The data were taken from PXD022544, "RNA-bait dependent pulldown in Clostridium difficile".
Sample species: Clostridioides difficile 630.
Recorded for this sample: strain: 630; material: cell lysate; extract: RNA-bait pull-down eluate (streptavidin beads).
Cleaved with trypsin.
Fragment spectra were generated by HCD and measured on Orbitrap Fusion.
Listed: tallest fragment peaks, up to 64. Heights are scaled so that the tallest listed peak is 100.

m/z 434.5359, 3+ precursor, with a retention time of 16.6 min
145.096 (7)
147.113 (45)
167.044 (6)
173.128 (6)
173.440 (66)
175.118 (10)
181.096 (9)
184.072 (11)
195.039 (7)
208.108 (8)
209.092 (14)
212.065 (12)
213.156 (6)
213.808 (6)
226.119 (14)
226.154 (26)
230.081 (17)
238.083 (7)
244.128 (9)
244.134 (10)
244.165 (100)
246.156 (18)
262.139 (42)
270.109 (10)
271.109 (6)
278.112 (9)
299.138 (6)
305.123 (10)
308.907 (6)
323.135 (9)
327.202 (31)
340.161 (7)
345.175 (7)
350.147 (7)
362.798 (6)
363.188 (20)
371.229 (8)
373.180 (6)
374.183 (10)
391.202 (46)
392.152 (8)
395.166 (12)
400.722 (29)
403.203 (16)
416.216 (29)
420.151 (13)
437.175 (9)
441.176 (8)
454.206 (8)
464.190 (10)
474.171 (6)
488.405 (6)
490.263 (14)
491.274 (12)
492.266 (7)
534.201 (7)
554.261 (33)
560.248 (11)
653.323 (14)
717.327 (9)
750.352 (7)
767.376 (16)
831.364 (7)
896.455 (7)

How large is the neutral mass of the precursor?
A neutral mass of 1300.586 Da follows from (m/z − 1.00728) × 3.

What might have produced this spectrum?
NNNKNYYM(ox)PK, very strong

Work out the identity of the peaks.
147.113 (y1), 212.065 (b2-NH3), 226.154 (y2-H2O), 244.165 (y2), 327.202 (y3-CH4SO), 391.202 (y3), 441.176 (int NYY), 454.206 (b4-NH3), 474.171 (int YYM(ox)), 490.263 (y4-CH4SO), 554.261 (y4), 717.327 (y5), 767.376 (y6-CH4SO), 831.364 (y6)

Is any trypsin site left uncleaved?
Uncut after K4; total 1.

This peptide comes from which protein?
Transcription termination factor Rho (rho, Q180Y6), residues 138 to 147.

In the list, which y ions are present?
y1, y2, y3, y4, y5 and y6.

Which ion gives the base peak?
Peak m/z 244.165 -> y2: the last 2 residues (PK), charge 1+.